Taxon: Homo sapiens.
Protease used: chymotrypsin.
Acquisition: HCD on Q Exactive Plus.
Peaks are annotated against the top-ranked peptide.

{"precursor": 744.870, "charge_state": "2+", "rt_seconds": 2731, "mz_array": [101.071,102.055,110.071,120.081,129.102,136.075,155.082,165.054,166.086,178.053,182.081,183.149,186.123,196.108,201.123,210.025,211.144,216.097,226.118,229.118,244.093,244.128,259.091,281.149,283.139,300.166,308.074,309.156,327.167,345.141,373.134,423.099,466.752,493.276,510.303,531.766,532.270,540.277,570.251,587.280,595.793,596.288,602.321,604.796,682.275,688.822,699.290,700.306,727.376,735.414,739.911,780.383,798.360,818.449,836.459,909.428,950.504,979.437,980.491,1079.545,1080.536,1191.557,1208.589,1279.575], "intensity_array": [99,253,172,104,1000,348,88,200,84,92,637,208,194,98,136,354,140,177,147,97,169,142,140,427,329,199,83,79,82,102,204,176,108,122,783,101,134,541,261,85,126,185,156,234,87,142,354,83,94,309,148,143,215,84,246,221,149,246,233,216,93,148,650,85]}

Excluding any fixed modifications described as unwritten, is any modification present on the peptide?
Nope.

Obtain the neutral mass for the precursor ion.
The value is 1487.725 Da, the product of (m/z − 1.00728) and 2.

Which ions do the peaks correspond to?
182.081 (y(1)); 281.149 (y(2)); 979.437 (y(9)); 300.166 (b(3)); 510.303 (b(5)); 735.414 (b(8)); 836.459 (b(9)); 950.504 (b(10)); 1079.545 (b(11)); 540.277 (b(11)++); 1208.589 (b(12)); 604.796 (b(12)++); 283.139 (b(3)-NH3); 493.276 (b(5)-NH3); 818.449 (b(9)-H2O); 466.752 (b(10)-H2O++); 531.766 (b(11)-NH3++); 1191.557 (b(12)-NH3); 595.793 (b(12)-H2O++); 596.288 (b(12)-NH3++); 155.082 (internal-PG); 183.149 (internal-PL-CO); 186.123 (internal-GK); 201.123 (internal-EV-CO); 211.144 (internal-PL); 216.097 (internal-TN); 226.118 (internal-PGA); 229.118 (internal-EV); 244.093 (internal-NE); 259.091 (internal-EE); 327.167 (internal-PGAT); 345.141 (internal-TNE); 373.134 (internal-NEE); 570.251 (internal-PGATNE); 102.055 (imm(E)); 136.075 (imm(Y))

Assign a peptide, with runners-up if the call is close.
NGKPLPGATNEEVY
ID confidence: firm, 99%

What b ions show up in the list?
b3, b5, b8, b9, b10, b11 and b12.

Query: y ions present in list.
y1, y2 and y9.

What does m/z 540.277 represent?
The peak at m/z 540.277 is b(11)++: the first 11 residues (NGKPLPGATNE), charge 2+.